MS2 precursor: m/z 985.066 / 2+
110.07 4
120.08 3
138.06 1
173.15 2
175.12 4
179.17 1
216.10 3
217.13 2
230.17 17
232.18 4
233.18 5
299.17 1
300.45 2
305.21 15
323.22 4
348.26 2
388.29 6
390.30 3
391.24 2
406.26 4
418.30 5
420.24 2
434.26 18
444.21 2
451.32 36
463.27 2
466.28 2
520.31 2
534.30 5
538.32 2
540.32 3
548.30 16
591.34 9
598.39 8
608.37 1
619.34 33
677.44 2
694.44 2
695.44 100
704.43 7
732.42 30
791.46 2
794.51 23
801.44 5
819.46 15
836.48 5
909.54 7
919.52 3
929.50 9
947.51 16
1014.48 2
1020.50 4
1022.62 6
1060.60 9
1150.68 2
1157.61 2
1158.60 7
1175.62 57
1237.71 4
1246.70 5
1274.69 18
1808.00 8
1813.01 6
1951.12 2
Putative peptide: (tmtpro)-ENALSQLDVPFK(tmtpro)
P(correct): 99%
Other candidates: none close
Modified residues: a TMTpro tag on the N-terminus and a TMTpro tag on K12
Formula: C77[13C]14H147N17[15N]4O26
Theoretical neutral mass: 1968.1177 Da
Explained intensity: 81%
Bonds covered: 11 of 11
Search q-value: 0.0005
Protein match: Intermembrane lipid transfer protein VPS13A (VPS13A, Q96RL7)
Neutral mass: 1968.117 Da
Stretches of unproven order: none
Peak identities: 120.08 is immonium F; 216.10 is internal SQ; 299.17 is internal NAL; 305.21 is whole tag; 406.26 is a(1); 434.26 is b(1); 444.21 is internal SQLD; 451.32 is y(1); 520.31 is a(2); 548.30 is b(2); 591.34 is a(3); 598.39 is y(2); 619.34 is b(3); 677.44 is y(3)-18; 695.44 is y(3); 704.43 is a(4); 732.42 is b(4); 791.46 is a(5); 794.51 is y(4); 801.44 is b(5)-18; 819.46 is b(5); 909.54 is y(5); 919.52 is a(6); 929.50 is b(6)-18; 947.51 is b(6); 1022.62 is y(6); 1060.60 is b(7); 1150.68 is y(7); 1157.61 is b(8)-18; 1158.60 is b(8)-17; 1175.62 is b(8); 1237.71 is y(8); 1246.70 is a(9); 1274.69 is b(9)

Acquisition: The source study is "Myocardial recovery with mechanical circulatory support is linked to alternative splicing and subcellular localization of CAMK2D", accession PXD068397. In terms of species, the sample is from Homo sapiens. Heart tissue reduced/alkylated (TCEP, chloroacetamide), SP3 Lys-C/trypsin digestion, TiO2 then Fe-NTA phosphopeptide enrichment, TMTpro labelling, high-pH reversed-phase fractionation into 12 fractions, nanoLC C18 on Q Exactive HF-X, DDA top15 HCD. The proteins underwent trypsin digestion. Spectra from Q Exactive HF-X. Peaks come from MaxQuant's processed lists, in which most multiply charged fragments are given as 1+.